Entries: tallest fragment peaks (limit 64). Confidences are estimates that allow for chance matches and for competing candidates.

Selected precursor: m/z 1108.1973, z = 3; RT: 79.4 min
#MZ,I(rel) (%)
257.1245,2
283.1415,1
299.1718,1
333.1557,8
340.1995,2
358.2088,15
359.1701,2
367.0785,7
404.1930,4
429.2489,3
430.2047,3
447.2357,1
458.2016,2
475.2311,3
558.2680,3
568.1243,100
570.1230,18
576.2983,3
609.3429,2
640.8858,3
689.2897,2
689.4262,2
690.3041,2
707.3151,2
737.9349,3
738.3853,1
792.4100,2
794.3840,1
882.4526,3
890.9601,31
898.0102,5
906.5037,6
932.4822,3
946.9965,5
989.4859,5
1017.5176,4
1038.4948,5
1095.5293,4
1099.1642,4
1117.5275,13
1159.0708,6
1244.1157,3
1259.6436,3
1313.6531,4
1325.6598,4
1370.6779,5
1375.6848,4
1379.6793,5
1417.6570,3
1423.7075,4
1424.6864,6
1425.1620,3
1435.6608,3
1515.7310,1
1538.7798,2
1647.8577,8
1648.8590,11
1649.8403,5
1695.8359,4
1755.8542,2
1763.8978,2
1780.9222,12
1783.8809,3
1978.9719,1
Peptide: FGQAATMEGIGAIGGT(ph)PPAFNRPAPGAEFAPNK
Estimated probability: 0.90
Molecular formula: C145H221N40O46PS; Share of listed intensity explained: 33%; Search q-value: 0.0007; Source protein: Non-POU domain-containing octamer-binding protein (Nono, Q99K48); Protein positions: 437-469; Stretches of unproven order: F1-Q3, T6-M7, G9-I10, G11-I13, G14-T16, P17-F29, P31-K33
Identified fragments: y17++ 890.96 | y3+ 358.21 | y17+ 1780.92 | b3+ 333.16 | y23++ 1159.07 | y28++ 1424.69 | y20++ 1038.49 | y20-H3PO4++ 989.49 | b4+ 404.19 | y28-H3PO4++ 1375.68 | y18-H3PO4++ 932.48 | y17-NH3++ 882.45 | b6-H2O+ 558.27 | y26-H3PO4++ 1259.64 | y25++ 1244.12 | b5+ 475.23 | y4+ 429.25 | internal GQA 257.12 | y3-H2O+ 340.20 | b7+ 707.32 | y17-NH3+ 1763.90 | b7-NH3+ 690.30 | b5-NH3+ 458.20 | a5+ 447.24 | internal GIGA 299.17 | internal APN 283.14

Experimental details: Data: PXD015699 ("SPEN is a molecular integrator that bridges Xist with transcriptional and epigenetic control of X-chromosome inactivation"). The biological source of the sample is Mus musculus. Recorded for this sample: material: nuclear extract; extract: GFP-trap immunoprecipitate. Protein digestion was performed with trypsin. The fragmentation method was HCD, and the measurements were made on Q Exactive HF-X.